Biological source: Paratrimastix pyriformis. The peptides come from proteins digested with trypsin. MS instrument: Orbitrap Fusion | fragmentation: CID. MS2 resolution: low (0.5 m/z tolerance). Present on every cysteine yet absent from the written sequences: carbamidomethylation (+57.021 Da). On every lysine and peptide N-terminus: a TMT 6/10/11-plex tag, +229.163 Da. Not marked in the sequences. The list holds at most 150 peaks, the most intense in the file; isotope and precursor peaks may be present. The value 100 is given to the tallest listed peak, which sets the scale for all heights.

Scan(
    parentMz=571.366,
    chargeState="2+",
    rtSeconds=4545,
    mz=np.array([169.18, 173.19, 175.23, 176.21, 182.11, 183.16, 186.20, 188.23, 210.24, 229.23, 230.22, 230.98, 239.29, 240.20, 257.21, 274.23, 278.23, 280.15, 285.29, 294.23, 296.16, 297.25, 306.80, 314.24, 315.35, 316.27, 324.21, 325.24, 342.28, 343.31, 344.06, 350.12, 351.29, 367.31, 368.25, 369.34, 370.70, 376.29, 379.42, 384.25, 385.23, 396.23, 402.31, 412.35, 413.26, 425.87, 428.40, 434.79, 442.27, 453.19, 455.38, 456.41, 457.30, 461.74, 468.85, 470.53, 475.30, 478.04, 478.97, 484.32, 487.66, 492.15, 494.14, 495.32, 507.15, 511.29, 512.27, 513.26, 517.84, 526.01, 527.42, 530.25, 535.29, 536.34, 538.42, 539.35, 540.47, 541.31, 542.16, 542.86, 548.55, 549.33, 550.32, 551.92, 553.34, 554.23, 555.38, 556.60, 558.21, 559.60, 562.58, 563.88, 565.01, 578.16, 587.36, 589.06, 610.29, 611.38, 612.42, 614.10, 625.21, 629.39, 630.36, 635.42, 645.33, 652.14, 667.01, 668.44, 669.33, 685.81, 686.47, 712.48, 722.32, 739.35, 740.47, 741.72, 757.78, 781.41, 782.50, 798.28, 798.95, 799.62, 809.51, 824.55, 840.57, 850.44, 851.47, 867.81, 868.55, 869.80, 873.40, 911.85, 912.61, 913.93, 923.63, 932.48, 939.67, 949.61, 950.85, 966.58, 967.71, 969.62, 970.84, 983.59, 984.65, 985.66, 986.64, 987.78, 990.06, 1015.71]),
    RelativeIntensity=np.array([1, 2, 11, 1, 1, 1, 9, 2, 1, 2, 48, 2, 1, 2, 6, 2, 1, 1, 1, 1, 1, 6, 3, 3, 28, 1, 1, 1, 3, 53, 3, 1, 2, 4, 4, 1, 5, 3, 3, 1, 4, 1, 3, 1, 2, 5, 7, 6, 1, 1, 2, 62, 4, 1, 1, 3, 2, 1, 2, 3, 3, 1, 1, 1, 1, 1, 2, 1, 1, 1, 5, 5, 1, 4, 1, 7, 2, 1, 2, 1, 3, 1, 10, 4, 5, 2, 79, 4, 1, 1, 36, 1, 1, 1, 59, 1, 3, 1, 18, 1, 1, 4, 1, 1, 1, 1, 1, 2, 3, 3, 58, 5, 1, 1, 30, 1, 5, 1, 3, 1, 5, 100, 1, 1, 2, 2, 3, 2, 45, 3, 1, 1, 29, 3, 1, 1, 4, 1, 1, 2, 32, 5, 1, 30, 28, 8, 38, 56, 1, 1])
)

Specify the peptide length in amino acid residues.
Residue count: 8.

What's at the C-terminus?
Arginine, written R.

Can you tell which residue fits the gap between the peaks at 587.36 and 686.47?
It works out to 99.11, which fits valine (V) (residue mass 99.07).

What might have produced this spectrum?
LLVGQQVR, near certain, 99%

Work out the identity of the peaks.
y1+ = 175.23, y2-NH3+ = 257.21, y2+ = 274.23, a1+ = 315.35, b1+ = 343.31, y3-NH3+ = 385.23, y3+ = 402.31, a2+ = 428.40, b2+ = 456.41, b2+ 13C = 457.30, a3+ = 527.42, b3+ = 555.38, prec-H2O++ = 562.58, y5+ = 587.36, b4+ = 612.42, y6+ = 686.47, b5+ = 740.47, y7-NH3+ = 782.50, y7+ = 799.62, a6+ = 840.57, b6-NH3+ = 851.47, b6+ = 868.55, a7+ = 939.67, b7+ = 967.71

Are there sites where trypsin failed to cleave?
No site was missed.